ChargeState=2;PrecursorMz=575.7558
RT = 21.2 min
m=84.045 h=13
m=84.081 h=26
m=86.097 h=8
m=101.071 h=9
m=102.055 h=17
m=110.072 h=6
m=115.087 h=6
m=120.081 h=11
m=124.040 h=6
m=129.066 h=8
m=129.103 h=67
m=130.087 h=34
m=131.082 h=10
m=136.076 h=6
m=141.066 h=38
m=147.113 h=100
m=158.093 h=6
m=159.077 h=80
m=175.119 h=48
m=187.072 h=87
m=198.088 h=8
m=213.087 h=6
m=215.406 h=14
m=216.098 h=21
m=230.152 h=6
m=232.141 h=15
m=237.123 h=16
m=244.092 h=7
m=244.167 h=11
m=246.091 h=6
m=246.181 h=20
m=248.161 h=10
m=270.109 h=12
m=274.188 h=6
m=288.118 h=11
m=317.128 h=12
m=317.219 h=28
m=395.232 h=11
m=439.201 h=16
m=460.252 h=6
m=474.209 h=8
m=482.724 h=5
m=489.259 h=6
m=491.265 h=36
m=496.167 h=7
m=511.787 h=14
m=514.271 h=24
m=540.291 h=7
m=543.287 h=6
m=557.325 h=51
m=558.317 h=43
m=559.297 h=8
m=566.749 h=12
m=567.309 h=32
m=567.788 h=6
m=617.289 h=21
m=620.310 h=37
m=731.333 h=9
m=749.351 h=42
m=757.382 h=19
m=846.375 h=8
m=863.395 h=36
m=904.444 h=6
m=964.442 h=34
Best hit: GETNEEC[+71.0371]AVK - very likely, 90%
Precursor error: -0.1 ppm | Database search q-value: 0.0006 | Protein: glyceraldehyde-3-phosphate dehydrogenase (phosphorylating) (TPI/GAP, D7FP79) | Residues: 102-111 | Taxon: Ectocarpus siliculosus | Measured neutral mass: 1149.497 Da
Fragment matches: {"84.05": "imm(E-H2O)", "84.08": "imm(K-NH3)", "102.06": "imm(E)", "129.10": "y1-H2O", "130.09": "y1-NH3", "147.11": "y1", "159.08": "a2", "187.07": "b2", "198.09": "TN-H2O internal", "216.10": "TN internal", "244.09": "NE internal", "246.09": "C[+71.0371]A internal", "246.18": "y2", "270.11": "b3-H2O", "288.12": "b3", "317.22": "y3", "474.21": "y8-NH3^2", "482.72": "y8^2", "491.27": "y4", "566.75": "precursor-H2O^2", "620.31": "y5", "749.35": "y6", "846.38": "y7-NH3", "863.40": "y7", "964.44": "y8"}

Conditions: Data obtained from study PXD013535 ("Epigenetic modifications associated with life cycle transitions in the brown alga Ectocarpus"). Species: Ectocarpus siliculosus. The sample: strain: Ec32; material: histones from isolated nuclei; extract: acid-extracted histones, SDS-PAGE gel band, protease digest. enzyme=trypsin. Fragmentation by HCD; spectra measured on Q Exactive HF-X.